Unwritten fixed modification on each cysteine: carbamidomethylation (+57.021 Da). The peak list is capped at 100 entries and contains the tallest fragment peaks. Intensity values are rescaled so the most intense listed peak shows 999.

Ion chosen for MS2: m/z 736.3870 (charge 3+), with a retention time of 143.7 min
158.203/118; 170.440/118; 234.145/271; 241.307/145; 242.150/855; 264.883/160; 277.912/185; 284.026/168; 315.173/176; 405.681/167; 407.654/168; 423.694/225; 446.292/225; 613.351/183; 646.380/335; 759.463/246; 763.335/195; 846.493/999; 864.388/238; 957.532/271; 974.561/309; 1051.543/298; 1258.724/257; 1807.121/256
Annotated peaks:
ion	m/z
y2 +SK	234.145
y4 +LV	446.292
y6 +EA	646.380
y7 +L	759.463
y8 +S	846.493
y9 +Q	974.561
b2 +IQ	242.150
b6	763.335
b7 +T	864.388
y6-NH3 2+	315.173
y9-NH3	957.532
Suggested sequence: IQMDQFTQQLQSLEALVSK
Conf.: firm, 99%
Modifications: none | Elemental formula: C96H159N25O32S | Mass error: +4.0 ppm | Backbone bonds with an ion: 9 of 18 | Protein: Laminin subunit gamma-2 (Lamc2, Q61092) | Residues: 619-637 | Order not fixed by the main ion series: I1-Q2, M3-F6, Q8-L10, E14-A15, L16-V17, S18-K19

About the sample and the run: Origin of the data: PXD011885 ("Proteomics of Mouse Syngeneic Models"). Species sampled: Mus musculus. Conditions of this sample: strain: 4T1; tumor type: breast cancer; extract: membrane-enriched fraction. Proteolysis: trypsin. Fragment spectra were generated by HCD and measured on Q Exactive.